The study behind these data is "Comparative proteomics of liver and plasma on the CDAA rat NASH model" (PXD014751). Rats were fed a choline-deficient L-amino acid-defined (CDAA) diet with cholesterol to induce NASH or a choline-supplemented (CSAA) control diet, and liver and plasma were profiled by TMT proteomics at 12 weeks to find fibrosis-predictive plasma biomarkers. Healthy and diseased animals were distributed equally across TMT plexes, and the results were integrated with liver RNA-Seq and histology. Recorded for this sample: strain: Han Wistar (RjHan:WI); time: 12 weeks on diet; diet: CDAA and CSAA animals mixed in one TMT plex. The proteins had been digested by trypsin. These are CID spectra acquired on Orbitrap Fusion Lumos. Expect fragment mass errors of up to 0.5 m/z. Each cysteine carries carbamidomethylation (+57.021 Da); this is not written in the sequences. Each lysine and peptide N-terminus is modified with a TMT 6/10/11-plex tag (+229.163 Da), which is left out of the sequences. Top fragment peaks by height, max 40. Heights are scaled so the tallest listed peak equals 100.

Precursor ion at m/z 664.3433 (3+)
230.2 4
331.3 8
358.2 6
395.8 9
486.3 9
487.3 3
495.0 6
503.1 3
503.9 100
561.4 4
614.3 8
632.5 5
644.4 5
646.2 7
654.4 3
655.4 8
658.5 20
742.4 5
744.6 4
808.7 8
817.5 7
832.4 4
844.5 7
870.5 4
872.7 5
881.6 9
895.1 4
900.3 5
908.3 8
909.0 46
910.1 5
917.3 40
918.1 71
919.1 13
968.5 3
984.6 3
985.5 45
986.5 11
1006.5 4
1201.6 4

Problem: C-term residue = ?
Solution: Arginine, R.

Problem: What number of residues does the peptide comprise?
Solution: Residue count: 12.

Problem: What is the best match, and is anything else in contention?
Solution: QQQQQDSEEKER (confidence 0.99)

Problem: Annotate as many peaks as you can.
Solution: 331.3 [y(3) 2+] | 358.2 [b(1)] | 395.8 [y(4) 2+] | 486.3 [b(2)] | 487.3 [b(2) 13C] | 503.9 [y(6) 2+] | 561.4 [y(7) 2+] | 614.3 [b(3)] | 644.4 [y(3)-NH3] | 658.5 [precursor-H2O 3+] | 742.4 [b(4)] | 808.7 [y(11)-H2O 2+ or y(11)-NH3 2+] | 817.5 [y(11) 2+] | 844.5 [b(10) 2+] | 870.5 [b(5)] | 909.0 [b(11) 2+] | 968.5 [b(6)-NH3] | 985.5 [b(6)] | 986.5 [b(6) 13C] | 1006.5 [y(6)] | 1201.6 [b(8)]

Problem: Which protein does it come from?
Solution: Rab GTPase-binding effector protein 2 (Rabep2, Q62835), residues 96 to 107.

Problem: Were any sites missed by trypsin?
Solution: Uncut after K10; total 1.

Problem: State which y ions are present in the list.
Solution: y3, y4, y6, y7 and y11.

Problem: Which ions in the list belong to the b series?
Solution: b1, b2, b3, b4, b5, b6, b8, b10 and b11.